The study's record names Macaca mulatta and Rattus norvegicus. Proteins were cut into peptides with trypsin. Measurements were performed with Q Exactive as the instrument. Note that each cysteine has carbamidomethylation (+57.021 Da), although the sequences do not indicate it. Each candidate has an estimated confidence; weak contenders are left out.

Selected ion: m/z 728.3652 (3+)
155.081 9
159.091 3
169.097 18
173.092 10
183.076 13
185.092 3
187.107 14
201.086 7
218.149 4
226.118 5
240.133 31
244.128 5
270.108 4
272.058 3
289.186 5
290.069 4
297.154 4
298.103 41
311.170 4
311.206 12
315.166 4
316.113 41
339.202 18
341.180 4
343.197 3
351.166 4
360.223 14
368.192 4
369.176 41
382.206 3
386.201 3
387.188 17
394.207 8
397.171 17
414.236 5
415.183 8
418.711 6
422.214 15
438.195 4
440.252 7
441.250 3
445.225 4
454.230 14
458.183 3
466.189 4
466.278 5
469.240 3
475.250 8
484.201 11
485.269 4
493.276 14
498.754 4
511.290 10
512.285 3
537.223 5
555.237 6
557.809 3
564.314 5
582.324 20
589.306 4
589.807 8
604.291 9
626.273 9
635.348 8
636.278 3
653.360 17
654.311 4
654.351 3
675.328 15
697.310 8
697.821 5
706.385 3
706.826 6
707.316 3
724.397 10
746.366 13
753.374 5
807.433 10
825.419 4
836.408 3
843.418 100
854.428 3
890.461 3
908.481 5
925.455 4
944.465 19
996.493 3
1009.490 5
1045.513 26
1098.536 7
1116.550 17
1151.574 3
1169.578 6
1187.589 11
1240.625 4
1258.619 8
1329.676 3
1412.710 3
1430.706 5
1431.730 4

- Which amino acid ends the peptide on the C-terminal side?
  Lysine [K].

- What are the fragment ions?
  218.149 y2 +AK
289.186 y3 +A
360.223 y4 +A
475.250 y5 +D
604.291 y6 +E
675.328 y7 +A
746.366 y8 +A
843.418 y9 +P
422.214 y9²⁺
944.465 y10 +T
1045.513 y11 +T
1116.550 y12 +A
1187.589 y13 +A
1258.619 y14 +A
1430.706 y16 +TA
201.086 b2 +Q[Deamidated]A
316.113 b3 +D
415.183 b4 +V
654.311 b7 +PAA
753.374 b8 +V
854.428 b9 +T
925.455 b10 +A
996.493 b11 +A
343.197 y4-NH3
1098.536 y12-H2O
1169.578 y13-H2O
1240.625 y14-H2O
1412.710 y16-H2O
183.076 b2-H2O
298.103 b3-H2O
397.171 b4-H2O
836.408 b9-H2O
173.092 a2
387.188 a4
169.097 int PA
226.118 int TAA-H2O
240.133 int PAA
244.128 int TAA
315.166 int TAAA
339.202 int VPAA
341.180 int TPAA
369.176 int PAAE
440.252 int PAAVT
484.201 int PAAED
511.290 int PAAVTA
555.237 int PAAEDA

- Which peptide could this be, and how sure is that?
  1) Q[Deamidated]ADVPAAVTAAAATTPAAEDAAAK: confident

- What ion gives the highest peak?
  Identity of m/z 843.418: y9 - the last 9 residues (PAAEDAAAK), charge 1+.

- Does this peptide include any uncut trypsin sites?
  None were missed.

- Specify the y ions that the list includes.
  y2, y3, y4, y5, y6, y7, y8, y9, y10, y11, y12, y13, y14 and y16.

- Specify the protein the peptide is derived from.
  Neuromodulin (EGK_11312, G7MKD0, Macaca mulatta), residues 204 to 227 (not unique: other genes encoding it, 1).